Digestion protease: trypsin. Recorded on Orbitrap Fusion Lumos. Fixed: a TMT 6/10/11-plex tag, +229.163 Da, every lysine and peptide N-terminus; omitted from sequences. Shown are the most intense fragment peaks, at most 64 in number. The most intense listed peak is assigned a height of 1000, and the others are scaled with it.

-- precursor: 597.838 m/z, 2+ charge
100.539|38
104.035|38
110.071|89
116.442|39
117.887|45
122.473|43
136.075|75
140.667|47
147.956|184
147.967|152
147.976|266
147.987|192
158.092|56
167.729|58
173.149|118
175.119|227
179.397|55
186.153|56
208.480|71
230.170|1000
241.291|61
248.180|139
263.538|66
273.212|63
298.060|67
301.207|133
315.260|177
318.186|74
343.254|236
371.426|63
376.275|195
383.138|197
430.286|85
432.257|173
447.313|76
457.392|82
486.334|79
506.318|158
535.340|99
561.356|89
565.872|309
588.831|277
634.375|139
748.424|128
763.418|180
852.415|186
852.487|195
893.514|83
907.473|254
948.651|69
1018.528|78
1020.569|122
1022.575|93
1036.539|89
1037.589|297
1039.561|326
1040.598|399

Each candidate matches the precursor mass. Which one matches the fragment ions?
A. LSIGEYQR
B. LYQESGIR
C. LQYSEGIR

Selected: B, LYQESGIR. The number of matched b and y ions is 5 for A, 8 for B and 6 for C.

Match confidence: 98%
Fragment assignments: 230.170 -> whole tag, 588.831 -> precursor-H2O²⁺, 907.473 -> b(6), 343.254 -> b(1), 175.119 -> y(1), 852.415 -> y(7), 763.418 -> b(4), 315.260 -> a(1), 432.257 -> y(4), 506.318 -> b(2), 634.375 -> b(3), 136.075 -> imm. Y, 158.092 -> y(1)-NH3